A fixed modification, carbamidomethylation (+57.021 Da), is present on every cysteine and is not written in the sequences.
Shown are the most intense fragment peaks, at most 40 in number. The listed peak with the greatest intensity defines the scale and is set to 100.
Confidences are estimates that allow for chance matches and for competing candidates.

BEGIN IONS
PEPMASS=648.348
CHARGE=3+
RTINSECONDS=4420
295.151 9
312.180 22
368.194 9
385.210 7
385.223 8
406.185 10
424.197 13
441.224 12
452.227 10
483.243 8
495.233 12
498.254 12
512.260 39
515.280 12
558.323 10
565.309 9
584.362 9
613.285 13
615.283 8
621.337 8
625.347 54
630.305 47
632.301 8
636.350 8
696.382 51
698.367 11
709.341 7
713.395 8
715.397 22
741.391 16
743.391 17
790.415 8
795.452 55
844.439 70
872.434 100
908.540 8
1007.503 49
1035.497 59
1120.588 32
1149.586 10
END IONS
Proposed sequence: MNIRDLEYLVALAEHR, 0.99
Mods: none | Molecular formula: C85H139N25O25S | Calculated monoisotopic mass: 1942.0095 Da | Share of listed intensity explained: 79% | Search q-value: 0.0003
Annotated peaks: {"y2 +HR": 312.180, "y3 +E": 441.224, "y4 +A": 512.260, "y5 +L": 625.347, "y6 +A": 696.382, "y7 +V": 795.452, "y8 +L": 908.540, "b4": 515.280, "b5 +D": 630.305, "b6 +L": 743.391, "b7 +E": 872.434, "b8 +Y": 1035.497, "y2-NH3": 295.151, "y3-NH3": 424.197, "y4-NH3": 495.233, "b4-NH3": 498.254, "b5-NH3": 613.285, "a6": 715.397, "a7": 844.439, "a8": 1007.503, "internal-ALAE": 385.210, "internal-IRD": 385.223}

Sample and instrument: Protease for the digest: trypsin.